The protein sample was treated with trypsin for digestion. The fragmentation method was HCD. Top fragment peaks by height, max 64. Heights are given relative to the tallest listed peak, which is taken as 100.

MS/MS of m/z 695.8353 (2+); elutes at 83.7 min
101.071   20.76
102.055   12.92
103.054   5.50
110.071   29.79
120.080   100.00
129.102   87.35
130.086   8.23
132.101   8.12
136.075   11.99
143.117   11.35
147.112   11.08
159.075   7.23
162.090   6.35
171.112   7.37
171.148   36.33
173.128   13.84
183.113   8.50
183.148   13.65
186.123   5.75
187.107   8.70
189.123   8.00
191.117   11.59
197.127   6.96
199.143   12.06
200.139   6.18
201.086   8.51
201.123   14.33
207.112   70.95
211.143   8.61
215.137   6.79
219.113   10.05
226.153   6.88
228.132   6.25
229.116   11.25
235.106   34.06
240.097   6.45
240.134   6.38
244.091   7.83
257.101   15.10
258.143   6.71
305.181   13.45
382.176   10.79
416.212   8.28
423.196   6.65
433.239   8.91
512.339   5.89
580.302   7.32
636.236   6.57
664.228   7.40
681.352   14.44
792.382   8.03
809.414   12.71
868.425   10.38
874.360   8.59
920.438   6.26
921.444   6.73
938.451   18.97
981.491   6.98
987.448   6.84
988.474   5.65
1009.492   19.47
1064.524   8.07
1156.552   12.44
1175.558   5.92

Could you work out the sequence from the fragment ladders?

Neutral precursor mass: 1389.656 Da, from m/z 695.8353 at charge 2+.

y series, read from the C-terminus, beginning at water plus a proton (19.018):
y1 147.112: +128.094 = K
y3 305.181: +158.069 = possibly A + S, or G + T (order not shown)
y4 433.239: +128.058 = Q
y5 580.302: +147.063 = F
y6 681.352: +101.050 = T
y7 809.414: +128.062 = Q
y8 938.451: +129.037 = E
y9 1009.492: +71.041 = A
y10 1156.552: +147.060 = F
Gap from the last y ion to MH+: 234.11 = possibly A + Y, or F + S, or H + P (order not shown)

b series, read from the N-terminus, beginning at a proton (1.007):
b2 235.106: +234.099 = possibly A + Y, or F + S, or H + P (order not shown)
b3 382.176: +147.070 = F

So far the sequence reads <234.099>FAEQTFQ<158.069>K, with masses in place of the unread parts.

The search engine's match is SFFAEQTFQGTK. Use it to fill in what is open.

SF accounts for the 234.099 gap (calc. 234.100).
GT accounts for the 158.069 gap (calc. 158.069).
Total: 1389.656 Da calculated, 1389.656 Da from the precursor.

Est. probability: 99%
Peaks accounted for: {"147.112": "y1", "305.181": "y3", "433.239": "y4", "580.302": "y5", "681.352": "y6", "809.414": "y7", "938.451": "y8", "1009.492": "y9", "1156.552": "y10", "235.106": "b2", "382.176": "b3", "129.102": "y1-H2O", "130.086": "y1-NH3", "416.212": "y4-NH3", "792.382": "y7-NH3", "920.438": "y8-H2O", "921.444": "y8-NH3", "207.112": "a2", "159.075": "GT internal", "191.117": "FA-CO internal", "201.086": "AE internal", "219.113": "FA internal", "101.071": "imm(Q)", "102.055": "imm(E)", "120.080": "imm(F)"}